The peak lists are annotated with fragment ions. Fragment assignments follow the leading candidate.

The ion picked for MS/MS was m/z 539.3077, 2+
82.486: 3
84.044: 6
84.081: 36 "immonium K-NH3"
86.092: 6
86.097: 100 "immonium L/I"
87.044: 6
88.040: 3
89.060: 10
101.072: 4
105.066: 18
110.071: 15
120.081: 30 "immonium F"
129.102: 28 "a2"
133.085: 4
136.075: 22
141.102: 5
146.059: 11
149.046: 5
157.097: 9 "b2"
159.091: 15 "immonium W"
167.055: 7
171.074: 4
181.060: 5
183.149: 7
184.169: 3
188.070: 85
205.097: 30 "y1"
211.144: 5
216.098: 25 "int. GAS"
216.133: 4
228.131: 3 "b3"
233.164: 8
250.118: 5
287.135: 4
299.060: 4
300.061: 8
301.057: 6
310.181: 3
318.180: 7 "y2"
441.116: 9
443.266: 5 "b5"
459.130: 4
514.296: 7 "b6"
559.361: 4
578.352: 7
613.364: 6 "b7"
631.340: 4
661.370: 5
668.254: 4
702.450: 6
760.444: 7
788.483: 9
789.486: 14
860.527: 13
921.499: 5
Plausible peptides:
1. VGASKAVFLW (prob. 99%)
Modified residues: none
Theoretical neutral mass: 1076.6019 Da
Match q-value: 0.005
Protein match: WD repeat and SOCS box-containing protein 1 (WSB1, Q9Y6I7)
Residues: 232-241
Taxon: Homo sapiens
Observed mass: 1076.601 Da
Order not fixed by the main ion series: V1-G2, S4-K5

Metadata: Organism(s): Homo sapiens. The sample: material: kidney tumour tissue; clinical group: renal cell carcinoma; extract: HLA class I immunopeptides (W6/32 immunoprecipitation); fraction: 8. The analysis was done without digesting the sample with a protease. Note that the instrument was Q Exactive HF.